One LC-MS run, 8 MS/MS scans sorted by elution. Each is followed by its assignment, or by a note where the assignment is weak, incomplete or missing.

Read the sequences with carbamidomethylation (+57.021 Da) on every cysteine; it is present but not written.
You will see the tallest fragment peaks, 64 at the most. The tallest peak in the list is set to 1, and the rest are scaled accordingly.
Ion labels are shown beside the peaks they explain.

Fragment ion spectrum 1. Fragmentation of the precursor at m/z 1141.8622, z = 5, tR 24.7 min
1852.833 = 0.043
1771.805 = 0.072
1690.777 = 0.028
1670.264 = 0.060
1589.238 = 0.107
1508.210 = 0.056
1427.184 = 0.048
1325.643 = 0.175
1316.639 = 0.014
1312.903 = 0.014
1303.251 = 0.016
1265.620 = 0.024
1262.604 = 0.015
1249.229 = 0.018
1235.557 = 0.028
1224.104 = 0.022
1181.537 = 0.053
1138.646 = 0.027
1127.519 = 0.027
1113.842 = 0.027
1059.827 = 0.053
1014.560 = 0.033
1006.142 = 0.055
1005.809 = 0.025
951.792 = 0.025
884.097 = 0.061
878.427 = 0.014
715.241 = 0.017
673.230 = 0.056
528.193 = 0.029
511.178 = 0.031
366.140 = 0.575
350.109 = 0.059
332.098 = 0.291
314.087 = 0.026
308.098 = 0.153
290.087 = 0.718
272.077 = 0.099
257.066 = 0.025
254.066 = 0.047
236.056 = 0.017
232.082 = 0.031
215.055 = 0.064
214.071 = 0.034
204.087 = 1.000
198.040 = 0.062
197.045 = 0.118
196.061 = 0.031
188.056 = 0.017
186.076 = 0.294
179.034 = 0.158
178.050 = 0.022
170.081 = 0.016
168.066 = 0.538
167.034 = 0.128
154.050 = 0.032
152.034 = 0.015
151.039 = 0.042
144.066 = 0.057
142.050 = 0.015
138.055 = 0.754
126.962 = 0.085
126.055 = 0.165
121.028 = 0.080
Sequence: unknown

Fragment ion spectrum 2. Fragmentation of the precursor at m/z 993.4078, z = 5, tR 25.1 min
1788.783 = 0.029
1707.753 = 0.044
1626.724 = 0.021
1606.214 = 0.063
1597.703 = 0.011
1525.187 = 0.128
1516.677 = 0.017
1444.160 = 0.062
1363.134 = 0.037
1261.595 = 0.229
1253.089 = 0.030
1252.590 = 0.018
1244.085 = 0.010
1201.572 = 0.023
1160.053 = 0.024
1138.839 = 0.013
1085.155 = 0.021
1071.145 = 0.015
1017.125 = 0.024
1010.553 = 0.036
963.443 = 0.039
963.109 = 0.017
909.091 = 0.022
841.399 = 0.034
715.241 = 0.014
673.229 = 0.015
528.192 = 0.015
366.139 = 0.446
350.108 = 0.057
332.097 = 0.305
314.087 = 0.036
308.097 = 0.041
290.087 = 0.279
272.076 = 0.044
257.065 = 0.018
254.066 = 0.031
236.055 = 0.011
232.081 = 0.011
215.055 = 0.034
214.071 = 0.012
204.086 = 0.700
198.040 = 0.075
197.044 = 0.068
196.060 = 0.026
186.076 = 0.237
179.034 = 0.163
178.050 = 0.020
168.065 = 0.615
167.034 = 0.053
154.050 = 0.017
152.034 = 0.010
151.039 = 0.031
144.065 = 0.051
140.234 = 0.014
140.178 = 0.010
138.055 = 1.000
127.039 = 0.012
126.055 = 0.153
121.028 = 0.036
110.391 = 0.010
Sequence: none found

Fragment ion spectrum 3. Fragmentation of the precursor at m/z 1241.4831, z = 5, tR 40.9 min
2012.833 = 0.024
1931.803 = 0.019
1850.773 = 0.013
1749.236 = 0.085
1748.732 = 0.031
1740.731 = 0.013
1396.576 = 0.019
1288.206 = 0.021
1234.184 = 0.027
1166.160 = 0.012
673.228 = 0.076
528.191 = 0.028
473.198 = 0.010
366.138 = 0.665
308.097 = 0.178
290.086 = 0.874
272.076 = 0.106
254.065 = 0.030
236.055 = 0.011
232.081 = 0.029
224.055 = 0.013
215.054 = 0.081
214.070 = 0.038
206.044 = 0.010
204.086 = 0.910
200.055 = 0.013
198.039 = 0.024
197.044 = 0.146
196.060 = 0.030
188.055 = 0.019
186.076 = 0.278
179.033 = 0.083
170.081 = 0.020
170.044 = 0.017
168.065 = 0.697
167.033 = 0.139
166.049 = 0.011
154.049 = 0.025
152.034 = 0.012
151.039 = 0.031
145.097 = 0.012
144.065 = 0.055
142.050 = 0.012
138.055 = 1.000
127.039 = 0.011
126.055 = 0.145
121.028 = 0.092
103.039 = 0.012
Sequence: no confident match

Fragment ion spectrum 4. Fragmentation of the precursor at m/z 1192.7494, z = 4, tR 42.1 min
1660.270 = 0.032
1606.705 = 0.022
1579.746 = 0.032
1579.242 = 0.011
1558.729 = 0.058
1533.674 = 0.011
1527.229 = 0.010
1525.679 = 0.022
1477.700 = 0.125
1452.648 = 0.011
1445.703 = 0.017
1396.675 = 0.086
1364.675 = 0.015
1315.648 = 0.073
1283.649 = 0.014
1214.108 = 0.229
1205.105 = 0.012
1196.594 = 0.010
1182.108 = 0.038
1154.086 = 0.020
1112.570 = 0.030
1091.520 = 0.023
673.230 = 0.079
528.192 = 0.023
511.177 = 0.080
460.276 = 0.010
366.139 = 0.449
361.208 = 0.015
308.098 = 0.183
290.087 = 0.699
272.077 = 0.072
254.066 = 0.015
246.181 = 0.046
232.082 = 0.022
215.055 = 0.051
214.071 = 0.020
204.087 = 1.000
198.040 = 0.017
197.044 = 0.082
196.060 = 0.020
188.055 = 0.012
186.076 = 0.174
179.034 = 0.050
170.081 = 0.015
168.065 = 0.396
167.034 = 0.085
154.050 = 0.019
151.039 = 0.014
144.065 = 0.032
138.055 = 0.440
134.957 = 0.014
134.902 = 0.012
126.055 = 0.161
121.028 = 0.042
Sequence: no confident match

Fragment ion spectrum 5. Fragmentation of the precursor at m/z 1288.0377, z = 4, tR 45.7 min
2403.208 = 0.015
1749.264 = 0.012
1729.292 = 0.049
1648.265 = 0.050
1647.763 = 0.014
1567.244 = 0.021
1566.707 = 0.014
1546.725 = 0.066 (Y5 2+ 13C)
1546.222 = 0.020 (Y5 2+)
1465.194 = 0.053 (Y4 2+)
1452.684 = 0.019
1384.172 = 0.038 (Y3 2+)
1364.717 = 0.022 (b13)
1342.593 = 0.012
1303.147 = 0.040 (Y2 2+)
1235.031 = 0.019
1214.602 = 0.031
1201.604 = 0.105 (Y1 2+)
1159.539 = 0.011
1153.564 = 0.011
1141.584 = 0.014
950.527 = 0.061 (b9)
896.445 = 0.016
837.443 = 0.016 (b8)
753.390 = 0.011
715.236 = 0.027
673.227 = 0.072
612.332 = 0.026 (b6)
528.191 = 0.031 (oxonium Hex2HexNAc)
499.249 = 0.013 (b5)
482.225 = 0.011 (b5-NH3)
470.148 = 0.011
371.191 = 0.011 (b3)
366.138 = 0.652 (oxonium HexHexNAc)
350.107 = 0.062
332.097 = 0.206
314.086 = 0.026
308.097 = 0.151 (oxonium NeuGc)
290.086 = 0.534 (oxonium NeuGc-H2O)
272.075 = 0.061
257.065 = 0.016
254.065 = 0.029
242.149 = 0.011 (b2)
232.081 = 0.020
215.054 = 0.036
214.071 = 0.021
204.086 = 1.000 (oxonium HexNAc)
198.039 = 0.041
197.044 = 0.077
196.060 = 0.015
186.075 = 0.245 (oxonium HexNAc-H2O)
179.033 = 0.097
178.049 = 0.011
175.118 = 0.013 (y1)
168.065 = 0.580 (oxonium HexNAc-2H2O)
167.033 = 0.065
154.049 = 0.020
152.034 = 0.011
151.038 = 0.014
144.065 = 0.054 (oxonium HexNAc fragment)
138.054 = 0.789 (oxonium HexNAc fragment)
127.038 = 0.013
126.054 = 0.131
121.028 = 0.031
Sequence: LQEGALPQLPPGYPPHSGAN[Glycan:HexNAc6Hex5NeuGc3]R (prob. 90%)
Modifications: an N-glycan of composition HexNAc6Hex5NeuGc3 on N20 | Source protein: Histidine-rich glycoprotein (Hrg, Q9ESB3) | Residues whose order the peaks leave open: L1-Q2, G4-A5, P7-Q8, P10-Y13, P14-N20

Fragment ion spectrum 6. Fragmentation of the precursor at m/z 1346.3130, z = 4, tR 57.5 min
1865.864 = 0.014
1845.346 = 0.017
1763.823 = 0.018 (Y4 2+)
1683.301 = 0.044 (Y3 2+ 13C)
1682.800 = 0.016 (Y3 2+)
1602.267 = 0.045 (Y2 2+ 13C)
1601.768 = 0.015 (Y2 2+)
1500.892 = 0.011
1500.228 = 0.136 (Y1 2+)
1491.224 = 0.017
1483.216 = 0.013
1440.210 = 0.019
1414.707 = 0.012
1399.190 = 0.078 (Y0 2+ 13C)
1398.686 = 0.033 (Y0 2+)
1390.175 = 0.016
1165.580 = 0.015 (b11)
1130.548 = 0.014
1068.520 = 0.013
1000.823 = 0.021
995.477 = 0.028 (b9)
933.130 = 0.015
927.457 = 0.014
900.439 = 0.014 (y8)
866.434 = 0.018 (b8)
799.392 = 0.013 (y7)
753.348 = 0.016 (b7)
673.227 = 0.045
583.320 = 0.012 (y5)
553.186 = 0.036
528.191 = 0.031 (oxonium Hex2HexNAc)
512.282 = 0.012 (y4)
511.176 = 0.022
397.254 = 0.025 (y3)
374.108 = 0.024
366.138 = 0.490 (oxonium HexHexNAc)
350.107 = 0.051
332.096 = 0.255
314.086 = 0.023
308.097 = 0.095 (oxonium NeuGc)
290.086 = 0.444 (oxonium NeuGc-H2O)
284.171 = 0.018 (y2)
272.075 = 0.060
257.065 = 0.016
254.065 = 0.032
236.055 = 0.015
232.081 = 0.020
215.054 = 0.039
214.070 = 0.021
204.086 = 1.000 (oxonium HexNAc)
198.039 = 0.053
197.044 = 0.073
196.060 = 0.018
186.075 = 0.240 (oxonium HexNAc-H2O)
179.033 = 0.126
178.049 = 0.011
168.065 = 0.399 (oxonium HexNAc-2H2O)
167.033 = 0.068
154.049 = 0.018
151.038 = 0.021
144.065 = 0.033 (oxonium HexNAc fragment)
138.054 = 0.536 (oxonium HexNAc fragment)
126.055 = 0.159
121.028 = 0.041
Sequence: GDTHTQILEGLQFNLTQTSEADIHK carrying about 2586 Da of N-glycan of unsettled composition (prob. 90%)

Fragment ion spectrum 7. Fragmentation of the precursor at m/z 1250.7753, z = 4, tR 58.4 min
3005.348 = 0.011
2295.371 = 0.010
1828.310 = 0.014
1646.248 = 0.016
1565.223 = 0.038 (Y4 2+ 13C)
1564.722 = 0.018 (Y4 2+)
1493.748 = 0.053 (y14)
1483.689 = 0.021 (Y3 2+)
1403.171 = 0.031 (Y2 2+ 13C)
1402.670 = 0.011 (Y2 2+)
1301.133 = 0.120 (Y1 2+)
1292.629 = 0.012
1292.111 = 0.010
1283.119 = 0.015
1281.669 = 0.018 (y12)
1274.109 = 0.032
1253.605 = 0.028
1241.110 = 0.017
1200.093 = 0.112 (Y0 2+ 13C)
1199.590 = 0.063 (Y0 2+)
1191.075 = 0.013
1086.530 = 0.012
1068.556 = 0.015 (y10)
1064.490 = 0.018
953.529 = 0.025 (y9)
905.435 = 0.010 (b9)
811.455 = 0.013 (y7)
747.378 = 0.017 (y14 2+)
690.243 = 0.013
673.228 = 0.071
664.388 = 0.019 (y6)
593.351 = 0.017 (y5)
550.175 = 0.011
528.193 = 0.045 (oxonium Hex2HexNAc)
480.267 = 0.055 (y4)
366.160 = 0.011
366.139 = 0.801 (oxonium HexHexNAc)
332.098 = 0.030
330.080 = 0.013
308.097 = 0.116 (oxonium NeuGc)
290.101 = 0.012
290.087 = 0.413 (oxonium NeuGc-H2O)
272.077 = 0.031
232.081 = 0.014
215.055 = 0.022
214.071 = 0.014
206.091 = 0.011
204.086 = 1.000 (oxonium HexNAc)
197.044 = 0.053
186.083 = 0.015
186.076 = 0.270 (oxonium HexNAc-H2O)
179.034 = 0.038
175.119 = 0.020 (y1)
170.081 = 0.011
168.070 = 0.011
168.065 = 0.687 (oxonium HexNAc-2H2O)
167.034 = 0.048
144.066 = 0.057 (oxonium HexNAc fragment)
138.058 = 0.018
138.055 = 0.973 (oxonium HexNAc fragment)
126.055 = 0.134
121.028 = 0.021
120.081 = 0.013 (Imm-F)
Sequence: N[Glycan:HexNAc5Hex6NeuGc2]ISEGFSGIPDNVDAAFALPAHR (prob. 90%)
Modifications: an N-glycan of composition HexNAc5Hex6NeuGc2 on N1 | Source protein: Vitronectin (Vtn, P29788) | Residues whose order the peaks leave open: N1-I9, P10-D11, N12-V13, P20-H22

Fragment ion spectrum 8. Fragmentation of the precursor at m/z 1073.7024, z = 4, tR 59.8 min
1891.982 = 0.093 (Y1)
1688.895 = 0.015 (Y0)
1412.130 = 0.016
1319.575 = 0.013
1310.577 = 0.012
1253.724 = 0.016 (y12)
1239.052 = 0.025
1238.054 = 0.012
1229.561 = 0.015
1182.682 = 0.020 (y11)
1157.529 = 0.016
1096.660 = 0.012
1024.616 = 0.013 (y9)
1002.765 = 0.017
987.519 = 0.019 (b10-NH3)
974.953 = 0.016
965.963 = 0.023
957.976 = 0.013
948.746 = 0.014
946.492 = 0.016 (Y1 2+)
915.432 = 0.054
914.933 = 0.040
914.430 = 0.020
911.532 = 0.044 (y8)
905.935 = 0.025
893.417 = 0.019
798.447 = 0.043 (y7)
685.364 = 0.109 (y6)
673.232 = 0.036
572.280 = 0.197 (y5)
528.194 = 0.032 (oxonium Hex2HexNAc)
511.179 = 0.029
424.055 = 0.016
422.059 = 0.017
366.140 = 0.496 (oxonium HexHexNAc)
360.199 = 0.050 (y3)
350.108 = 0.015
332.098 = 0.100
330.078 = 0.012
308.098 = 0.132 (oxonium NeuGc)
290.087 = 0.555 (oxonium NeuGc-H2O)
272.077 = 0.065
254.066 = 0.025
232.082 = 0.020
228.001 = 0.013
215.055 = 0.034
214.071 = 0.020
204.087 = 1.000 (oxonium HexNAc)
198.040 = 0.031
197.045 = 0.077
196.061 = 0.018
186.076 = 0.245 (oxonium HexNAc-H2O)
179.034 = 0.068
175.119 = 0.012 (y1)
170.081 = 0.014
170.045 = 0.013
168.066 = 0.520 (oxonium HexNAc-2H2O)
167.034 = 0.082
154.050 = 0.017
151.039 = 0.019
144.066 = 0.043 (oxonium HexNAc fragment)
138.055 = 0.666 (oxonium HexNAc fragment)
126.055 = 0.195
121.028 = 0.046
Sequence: YTGN[Glycan:HexNAc5Hex6NeuGc2]ASALLILPDQGR via the M+1 peak (prob. 90%)
Modifications: an N-glycan of composition HexNAc5Hex6NeuGc2 on N4 | Source protein: Serine protease inhibitor A3K (Serpina3k, P07759) | Residues whose order the peaks leave open: Y1-N4, S6-A7, P12-D13, Q14-G15

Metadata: Source species: Mus musculus. Experimental condition: material: blood plasma. The protein sample was treated with trypsin for digestion. Fragmentation mode: HCD.